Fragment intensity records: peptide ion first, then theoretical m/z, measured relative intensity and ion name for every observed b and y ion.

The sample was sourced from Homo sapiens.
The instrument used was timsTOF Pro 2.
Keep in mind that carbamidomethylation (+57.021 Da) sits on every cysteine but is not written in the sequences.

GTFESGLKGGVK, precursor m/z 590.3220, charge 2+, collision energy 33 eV
-----
360.2242;435 y4+
435.1874;379 b4+
488.3191;223 y5+
601.4032;234 y6+
658.4246;449 y7+
692.3250;171 b7+
745.4567;412 y8+
874.4993;999 y9+
934.4629;305 b10+
1021.5677;320 y10+
1033.5312;297 b11+
-----

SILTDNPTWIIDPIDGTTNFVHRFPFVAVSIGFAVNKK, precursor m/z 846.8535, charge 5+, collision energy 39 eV
-----
314.2074;999 b3+
415.2551;726 b4+
644.3250;511 b6+
706.4246;104 y6+
738.9323;881 y14++
763.4461;940 y7+
842.4254;348 b8+
876.5302;488 y8+
959.0465;488 y17++
963.5622;844 y9+
1008.5807;370 y18++
1028.5048;577 b9+
1062.6306;503 y10+
1082.1149;407 y19++
1133.6677;451 y11+
1326.2083;992 y24++
1379.8046;437 y13+
1476.8573;577 y14+
-----

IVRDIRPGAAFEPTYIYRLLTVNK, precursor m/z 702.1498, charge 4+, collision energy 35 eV
-----
261.1557;434 y2+
369.2609;258 b3+
454.2773;22 b8++
461.2718;253 y4+
484.2878;999 b4+
489.7958;253 b9++
525.3143;171 b10++
560.3478;302 y9++
574.3559;227 y5+
598.8486;266 b11++
663.3699;543 b12++
687.4399;234 y6+
711.8962;27 b13++
740.9297;253 y12++
762.4201;390 b14++
805.4510;300 y13++
843.5411;185 y7+
843.9517;344 b15++
900.4938;375 b16++
914.5038;102 y15++
982.0255;22 b17++
1006.6044;234 y8+
1027.0594;180 y18++
1119.6885;168 y9+
1383.7994;80 y11+
-----

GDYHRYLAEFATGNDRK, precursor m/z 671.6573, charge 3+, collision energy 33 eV
-----
295.1562;56 y5++
303.2139;35 y2+
315.1432;85 b5++
336.1190;14 b3+
345.6801;79 y6++
381.1987;85 y7++
396.6748;47 b6++
418.2408;88 y3+
453.2169;365 b7++
454.7329;74 y8++
473.1779;55 b4+
488.7354;275 b8++
519.2542;232 y9++
532.2838;62 y4+
553.2567;999 b9++
554.7727;64 y10++
589.3052;233 y5+
611.3148;46 y11++
626.7909;339 b10++
629.2791;96 b5+
662.3094;209 b11++
690.3529;412 y6+
712.8333;161 b12++
741.3441;55 b13++
761.3900;496 y7+
770.8970;35 y13++
792.3423;59 b6+
798.3655;48 b14++
839.4265;82 y14++
855.8790;58 b15++
905.4265;59 b7+
908.4584;70 y8+
920.9581;59 y15++
933.9295;47 b16++
976.4636;51 b8+
978.4716;68 y16++
1037.5011;80 y9+
1105.5061;93 b9+
1108.5382;91 y10+
1221.6222;24 y11+
1252.5746;45 b10+
1323.6117;55 b11+
1384.6855;12 y12+
1424.6593;25 b12+
-----

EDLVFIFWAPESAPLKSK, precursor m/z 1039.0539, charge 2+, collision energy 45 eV
-----
234.1448;374 y2+
245.0768;243 b2+
358.1609;462 b3+
362.2398;263 y3+
457.2293;633 b4+
475.3239;261 y4+
572.3766;558 y5+
604.2977;775 b5+
643.4138;325 y6+
717.3818;805 b6+
730.4457;147 y7+
859.4883;237 y8+
864.4502;539 b7+
956.5411;999 y9+
1027.5782;542 y10+
1050.5295;261 b8+
1121.5667;312 b9+
1213.6576;341 y11+
1218.6194;163 b10+
1347.6620;199 b11+
1360.7260;501 y12+
1473.8101;170 y13+
1505.7311;142 b13+
1620.8784;163 y14+
-----